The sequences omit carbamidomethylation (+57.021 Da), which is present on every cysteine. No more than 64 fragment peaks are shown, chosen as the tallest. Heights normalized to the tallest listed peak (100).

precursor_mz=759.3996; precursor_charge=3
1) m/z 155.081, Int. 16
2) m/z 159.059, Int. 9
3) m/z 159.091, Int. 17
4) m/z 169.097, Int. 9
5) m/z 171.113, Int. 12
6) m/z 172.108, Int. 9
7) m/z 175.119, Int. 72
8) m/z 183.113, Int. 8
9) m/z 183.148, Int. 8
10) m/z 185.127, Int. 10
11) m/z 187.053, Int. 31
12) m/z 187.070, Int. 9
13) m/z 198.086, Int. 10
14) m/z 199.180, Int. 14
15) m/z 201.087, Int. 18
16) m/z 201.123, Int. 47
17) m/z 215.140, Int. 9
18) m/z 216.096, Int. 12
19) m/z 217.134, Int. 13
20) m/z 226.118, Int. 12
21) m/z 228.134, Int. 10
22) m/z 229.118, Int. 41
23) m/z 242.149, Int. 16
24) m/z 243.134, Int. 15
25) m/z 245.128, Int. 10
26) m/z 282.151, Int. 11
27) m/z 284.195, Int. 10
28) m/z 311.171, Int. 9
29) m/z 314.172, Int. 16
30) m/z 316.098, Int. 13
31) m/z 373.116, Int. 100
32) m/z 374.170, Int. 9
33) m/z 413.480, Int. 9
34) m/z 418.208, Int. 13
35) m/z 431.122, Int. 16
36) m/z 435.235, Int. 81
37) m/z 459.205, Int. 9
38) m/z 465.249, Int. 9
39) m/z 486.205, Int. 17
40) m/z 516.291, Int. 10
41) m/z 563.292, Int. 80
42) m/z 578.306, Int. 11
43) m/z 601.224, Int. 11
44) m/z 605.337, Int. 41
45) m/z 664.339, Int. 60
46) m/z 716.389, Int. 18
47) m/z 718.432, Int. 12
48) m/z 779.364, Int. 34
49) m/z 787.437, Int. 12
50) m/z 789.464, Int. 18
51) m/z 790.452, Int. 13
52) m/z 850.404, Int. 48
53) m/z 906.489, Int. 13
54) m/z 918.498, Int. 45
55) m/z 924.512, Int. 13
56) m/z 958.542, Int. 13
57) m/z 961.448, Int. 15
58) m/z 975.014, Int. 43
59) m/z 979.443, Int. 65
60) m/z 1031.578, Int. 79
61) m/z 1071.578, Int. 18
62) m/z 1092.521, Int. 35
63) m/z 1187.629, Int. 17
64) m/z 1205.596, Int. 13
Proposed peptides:
1) TGGPGLAGISLFLIEADTPGFSR (confidence 90%)
Molecular formula: C103H162N26O32 | Monoisotopic mass: 2275.1848 Da | Precursor mass error: -3.5 ppm | Share of listed intensity explained: 33% | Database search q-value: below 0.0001 | Taxon: Ruegeria pomeroyi | Precursor neutral mass: 2275.177 Da
Assignments:
175.119 y1
198.086 b3-H2O
216.096 b3
242.149 int(GLA)
282.151 y5^2+
314.172 int(IEA)
465.249 b6-H2O
563.292 y5
664.339 y6
779.364 y7
850.404 y8
924.512 b11
979.443 y9
1071.578 b12
1092.521 y10

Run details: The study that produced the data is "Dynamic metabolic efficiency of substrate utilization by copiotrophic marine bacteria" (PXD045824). Species listed for the study: Alteromonas macleodii and Ruegeria pomeroyi DSS-3. Recorded for this sample: strain: DSS-3; material: cells; medium: acetate. The digest was prepared with trypsin. What were the spectra measured on? Orbitrap Fusion.